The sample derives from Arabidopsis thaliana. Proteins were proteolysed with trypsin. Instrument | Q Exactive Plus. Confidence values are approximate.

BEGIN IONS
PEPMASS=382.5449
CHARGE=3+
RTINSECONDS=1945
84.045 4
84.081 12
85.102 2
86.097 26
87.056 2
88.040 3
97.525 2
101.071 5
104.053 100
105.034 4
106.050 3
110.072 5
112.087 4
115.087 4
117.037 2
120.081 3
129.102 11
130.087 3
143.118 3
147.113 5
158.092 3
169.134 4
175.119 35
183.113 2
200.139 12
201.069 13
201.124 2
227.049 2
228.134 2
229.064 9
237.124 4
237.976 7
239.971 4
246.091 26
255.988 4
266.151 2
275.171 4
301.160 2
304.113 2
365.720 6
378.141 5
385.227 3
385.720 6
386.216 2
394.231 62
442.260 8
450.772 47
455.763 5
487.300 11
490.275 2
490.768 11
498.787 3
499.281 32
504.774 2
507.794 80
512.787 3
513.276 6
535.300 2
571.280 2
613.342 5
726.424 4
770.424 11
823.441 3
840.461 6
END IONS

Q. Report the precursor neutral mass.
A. With 1.00728 as the proton mass, (m/z − 1.00728) × 3 = 1144.613 Da.

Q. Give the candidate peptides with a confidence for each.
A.
* MNIGSRPSKR	very strong

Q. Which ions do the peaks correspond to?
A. imm. M = 104.053; y9^2 = 507.794; y7^2 = 394.231; y8^2 = 450.772; y1 = 175.119; y9-17^2 = 499.281; imm. L/I = 86.097; b2 = 246.091; NI-28 internal = 200.139; imm. K-17 = 84.081; y4 = 487.300; y7-17 = 770.424; b2-17 = 229.064; y8-17^2 = 442.260; y7-17^2 = 385.720; y6^2 = 365.720; imm. R-17 = 112.087; y1-17 = 158.092; y9-18^2 = 498.787; y7-18^2 = 385.227; NI internal = 228.134; imm. N = 87.056; GSR internal = 301.160

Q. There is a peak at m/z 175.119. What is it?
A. m/z 175.119 is assigned as y1, that is, the last residue (R), charge 1+.

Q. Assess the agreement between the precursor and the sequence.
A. The calculated m/z comes out at 382.5451, for an error of -0.6 ppm.